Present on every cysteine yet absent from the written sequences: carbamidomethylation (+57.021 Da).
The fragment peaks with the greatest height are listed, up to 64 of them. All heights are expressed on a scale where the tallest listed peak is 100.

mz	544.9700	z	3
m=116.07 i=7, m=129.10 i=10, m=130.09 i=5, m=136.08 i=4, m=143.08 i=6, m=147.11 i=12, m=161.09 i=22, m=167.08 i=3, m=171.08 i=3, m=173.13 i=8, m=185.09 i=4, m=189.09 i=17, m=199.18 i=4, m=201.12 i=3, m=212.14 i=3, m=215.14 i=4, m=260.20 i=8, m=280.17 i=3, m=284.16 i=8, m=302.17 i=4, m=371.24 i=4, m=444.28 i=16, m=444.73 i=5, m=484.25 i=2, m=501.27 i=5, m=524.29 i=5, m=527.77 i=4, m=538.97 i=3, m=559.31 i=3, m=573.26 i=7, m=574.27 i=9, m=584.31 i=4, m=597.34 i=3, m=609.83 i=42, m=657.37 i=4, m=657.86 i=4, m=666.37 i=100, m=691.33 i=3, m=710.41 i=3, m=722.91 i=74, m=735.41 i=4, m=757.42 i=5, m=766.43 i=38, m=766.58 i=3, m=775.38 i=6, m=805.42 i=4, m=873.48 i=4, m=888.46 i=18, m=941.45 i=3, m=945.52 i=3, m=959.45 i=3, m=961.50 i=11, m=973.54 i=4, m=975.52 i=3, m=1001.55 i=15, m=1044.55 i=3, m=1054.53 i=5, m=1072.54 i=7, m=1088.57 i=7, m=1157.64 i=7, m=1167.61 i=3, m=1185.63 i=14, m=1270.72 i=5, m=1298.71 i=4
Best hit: TSILTRPEYQPSIK [99%]
Precursor error: -0.1 ppm
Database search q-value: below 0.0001
Residues whose order the peaks leave open: T5-R6, P7-E8, Y9-Q10, P11-S12
Peak labels:
129.10,y1-H2O
130.09,y1-NH3
136.08,immonium Y
147.11,y1
161.09,a2
167.08,int(PS-H2O)
171.08,b2-H2O
173.13,int(SI-CO)
185.09,int(PS)
189.09,b2
201.12,int(SI)
215.14,int(LT)
260.20,y2
284.16,b3-H2O
302.17,b3
371.24,int(LTR)
444.28,y4
484.25,int(TRPE)
538.97,prec-H2O³⁺
609.83,y10²⁺
657.37,y11-H2O²⁺
657.86,y11-NH3²⁺
666.37,y11²⁺
722.91,y12²⁺
735.41,y6
757.42,y13-H2O²⁺
766.43,y13²⁺
961.50,y8
1044.55,b9-NH3

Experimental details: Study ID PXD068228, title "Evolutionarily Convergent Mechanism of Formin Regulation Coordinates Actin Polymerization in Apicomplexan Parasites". Biological source: Toxoplasma gondii ME49. Sample details: strain: ME49; extract: in-gel tryptic digest. Cleaved with trypsin. MS used: Orbitrap Eclipse.